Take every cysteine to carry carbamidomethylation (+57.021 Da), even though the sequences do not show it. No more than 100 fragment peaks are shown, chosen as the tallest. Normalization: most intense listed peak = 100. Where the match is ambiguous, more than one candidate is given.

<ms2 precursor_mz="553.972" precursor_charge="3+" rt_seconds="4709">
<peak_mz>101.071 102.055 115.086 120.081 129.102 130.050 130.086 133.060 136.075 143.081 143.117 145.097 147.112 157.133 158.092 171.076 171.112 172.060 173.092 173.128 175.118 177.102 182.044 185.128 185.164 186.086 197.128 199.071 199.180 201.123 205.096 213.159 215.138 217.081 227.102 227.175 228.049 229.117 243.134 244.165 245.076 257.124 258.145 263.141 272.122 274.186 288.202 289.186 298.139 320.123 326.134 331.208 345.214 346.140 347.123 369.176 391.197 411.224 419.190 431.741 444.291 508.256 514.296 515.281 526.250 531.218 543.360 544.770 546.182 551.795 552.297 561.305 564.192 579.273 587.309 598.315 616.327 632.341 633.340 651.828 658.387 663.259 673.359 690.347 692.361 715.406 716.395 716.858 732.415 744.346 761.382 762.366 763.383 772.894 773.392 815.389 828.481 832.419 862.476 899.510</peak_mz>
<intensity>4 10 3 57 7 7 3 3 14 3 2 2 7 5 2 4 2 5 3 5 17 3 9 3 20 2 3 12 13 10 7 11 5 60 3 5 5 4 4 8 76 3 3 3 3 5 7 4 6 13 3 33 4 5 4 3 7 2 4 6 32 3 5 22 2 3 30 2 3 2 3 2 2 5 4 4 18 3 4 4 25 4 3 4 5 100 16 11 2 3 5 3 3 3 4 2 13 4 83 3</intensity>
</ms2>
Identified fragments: 147.112 [y1+] | 289.186 [y3+] | 145.097 [y3++] | 515.281 [y5+] | 258.145 [y5++] | 616.327 [y6+] | 828.481 [y8+] | 899.510 [y9+] | 213.159 [b2+] | 690.347 [b6+] | 761.382 [b7+] | 832.419 [b8+] | 129.102 [y1-H2O+] | 130.086 [y1-NH3+] | 201.123 [y2-NH3+] | 598.315 [y6-H2O+] | 411.224 [b4-H2O+] | 815.389 [b8-NH3+] | 185.164 [a2+] | 257.124 [int. NAA] | 272.122 [int. EAA] | 298.139 [int. PEA] | 369.176 [int. PEAA] | 102.055 [imm E] | 120.081 [imm F]
Proposed peptides:
1) VIESFNAALVTPEAAK	99%
Modifications: none; Monoisotopic mass: 1658.8879 Da; Matched intensity: 23%; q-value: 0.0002; Order not fixed by the main ion series: V1-I2, E3-N6, L9-V10, P12-E13

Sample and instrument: Biological source: Marchantia polymorpha. Conditions of this sample: run type: fraction series; material: thallus with rhizoids; pooled conditions: Tak-1, Tak-2, Mpfer-1, Mpmri-1; extract: strong cation exchange fractionation; fraction: SCX fraction 5. The protease here was trypsin. Setup: Q Exactive Plus, HCD.